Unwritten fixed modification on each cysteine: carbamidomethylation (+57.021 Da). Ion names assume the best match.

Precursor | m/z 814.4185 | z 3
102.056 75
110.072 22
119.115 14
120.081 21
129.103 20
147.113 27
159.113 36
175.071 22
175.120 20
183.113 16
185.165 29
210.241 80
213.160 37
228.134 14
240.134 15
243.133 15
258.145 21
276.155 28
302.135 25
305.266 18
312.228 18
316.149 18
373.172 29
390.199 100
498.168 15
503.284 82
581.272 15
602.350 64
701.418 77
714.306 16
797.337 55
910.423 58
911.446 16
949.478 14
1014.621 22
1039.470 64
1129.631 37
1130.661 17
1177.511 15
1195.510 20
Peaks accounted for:
147.113  y1
276.155  y2
390.199  y3
503.284  y4
602.350  y5
701.418  y6
1014.621  y9
1129.631  y10
581.272  b6
797.337  b8
910.423  b9
1039.470  b10
129.103  y1-H2O
258.145  y2-H2O
373.172  y3-NH3
1195.510  b12-H2O
911.446  b18-H2O^2
175.071  int(SS)
185.165  int(IV-CO)
213.160  int(IV)
228.134  int(LN)
243.133  int(EL)
302.135  int(SVD)
312.228  int(IVV)
316.149  int(DSL)
102.056  immonium E
110.072  immonium H
What it could be:
* VAEHGSSELESSVDSLIVVLNEK (0.99)
Mods: none | Chemical formula: C104H173N27O40 | Monoisotopic mass: 2440.2333 Da | Share of listed intensity explained: 77% | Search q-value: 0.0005 | Protein match: Cell division protein FtsZ (ftsZ, Q0K6M9) | Protein positions: 145-167 | Species: Cupriavidus necator | Precursor neutral mass: 2440.234 Da

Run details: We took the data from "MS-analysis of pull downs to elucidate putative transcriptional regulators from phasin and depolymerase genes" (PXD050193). The sample was sourced from Cupriavidus necator H16. Sample details: strain: Re2058/pCB113 (derived from H16); material: promoter pull-down eluate from crude protein extract; medium: mineral salts medium with canola oil and urea; treatment: promoter DNA pull-down. The digesting enzyme was trypsin. Spectra from Q Exactive HF. Fragment peaks have been charge-reduced to 1+ wherever their charge could be determined.